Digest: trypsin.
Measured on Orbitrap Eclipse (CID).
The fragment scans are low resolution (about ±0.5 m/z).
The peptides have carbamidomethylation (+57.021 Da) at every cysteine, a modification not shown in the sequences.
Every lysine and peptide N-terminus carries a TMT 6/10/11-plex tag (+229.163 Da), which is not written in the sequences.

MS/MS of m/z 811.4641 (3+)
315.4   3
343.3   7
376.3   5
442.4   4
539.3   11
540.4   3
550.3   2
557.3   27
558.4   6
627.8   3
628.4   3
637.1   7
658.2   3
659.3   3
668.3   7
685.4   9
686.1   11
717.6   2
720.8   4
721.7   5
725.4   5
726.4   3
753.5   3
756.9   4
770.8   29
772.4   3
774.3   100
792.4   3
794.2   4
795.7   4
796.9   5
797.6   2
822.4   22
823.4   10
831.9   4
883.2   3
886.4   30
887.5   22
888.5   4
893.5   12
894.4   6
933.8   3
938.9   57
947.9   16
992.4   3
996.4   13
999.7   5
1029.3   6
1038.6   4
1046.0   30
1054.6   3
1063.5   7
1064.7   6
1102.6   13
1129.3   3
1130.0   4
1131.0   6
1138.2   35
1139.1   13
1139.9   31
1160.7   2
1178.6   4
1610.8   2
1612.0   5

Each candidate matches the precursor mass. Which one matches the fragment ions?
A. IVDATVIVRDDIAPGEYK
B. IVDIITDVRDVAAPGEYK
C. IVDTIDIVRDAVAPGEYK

Choice C, IVDTIDIVRDAVAPGEYK. Matched b and y ions: 18 for A, 23 for B and 29 for C.

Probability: 0.99
Assignments:
ion	m/z
b1	343.3
y1	376.3
b2	442.4
y2	539.3
y2 isotope	540.4
b3	557.3
b3 isotope	558.4
b9 2+	627.8
y3	668.3
b10 2+	685.4
y11 2+	717.6
y4	725.4
y4 isotope	726.4
b5-H2O	753.5
b12 2+	770.8
y12 2+	774.3
y5	822.4
y5 isotope	823.4
b15 2+	883.2
b6	886.4
b6 isotope	887.5
y6	893.5
y6 isotope	894.4
y15 2+	938.9
b16 2+	947.9
y16 2+	996.4
b7	999.7
b17 2+	1029.3
y17 2+	1046.0
y8	1063.5
y9	1178.6
b13	1610.8